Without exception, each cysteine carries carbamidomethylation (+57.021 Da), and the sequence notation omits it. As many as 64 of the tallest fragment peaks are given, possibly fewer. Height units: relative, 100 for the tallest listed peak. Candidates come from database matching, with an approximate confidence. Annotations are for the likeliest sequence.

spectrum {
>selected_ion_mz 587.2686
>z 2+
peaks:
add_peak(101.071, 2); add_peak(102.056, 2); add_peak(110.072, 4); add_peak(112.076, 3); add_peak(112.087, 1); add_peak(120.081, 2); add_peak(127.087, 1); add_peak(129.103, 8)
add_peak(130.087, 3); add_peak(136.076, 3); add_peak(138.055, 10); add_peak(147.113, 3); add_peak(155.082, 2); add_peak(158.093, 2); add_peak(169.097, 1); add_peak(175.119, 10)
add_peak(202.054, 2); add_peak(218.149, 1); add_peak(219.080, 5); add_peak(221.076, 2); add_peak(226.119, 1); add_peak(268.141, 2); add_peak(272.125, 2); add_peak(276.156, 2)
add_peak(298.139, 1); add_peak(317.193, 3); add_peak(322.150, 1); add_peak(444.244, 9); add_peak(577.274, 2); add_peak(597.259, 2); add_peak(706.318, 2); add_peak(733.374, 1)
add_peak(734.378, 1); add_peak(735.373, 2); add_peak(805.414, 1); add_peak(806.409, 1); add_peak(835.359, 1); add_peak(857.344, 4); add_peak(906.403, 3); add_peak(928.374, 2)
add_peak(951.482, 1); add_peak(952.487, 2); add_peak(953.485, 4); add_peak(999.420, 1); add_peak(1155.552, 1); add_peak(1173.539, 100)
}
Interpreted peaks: y(1) = 175.119; b(7) = 857.344; y(8) = 906.403; y(3) = 317.193; y(5) = 577.274; y(1)-NH3 = 158.093; b(2) = 268.141; y(6) = 706.318; imm(E) = 102.056; b(8) = 928.374; imm(Q) = 101.071; b(5) = 597.259; b(9) = 999.420; b(3)-NH3 = 322.150; imm(R-NH3) = 112.087; y(7) = 835.359
Sequence: [Gln->pyro-Glu]-QRAEEMEAAR (confidence 0.99)
Modified residues: cyclisation to pyroglutamate on the N-terminus
Error: -1.5 ppm
Share of listed intensity explained: 19%
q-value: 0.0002
Source protein: Uncharacterized protein (Tb09.160.5060, Q38EP6)
Protein positions: 290-299
Observed mass: 1172.523 Da

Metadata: The analysed material came from Trypanosoma brucei. Recorded for this sample: material: cells; time: bloodstream form. For digestion, trypsin was used. Acquisition instrument: Q Exactive. Where isotope peaks gave a fragment's charge, it was converted to its singly charged m/z.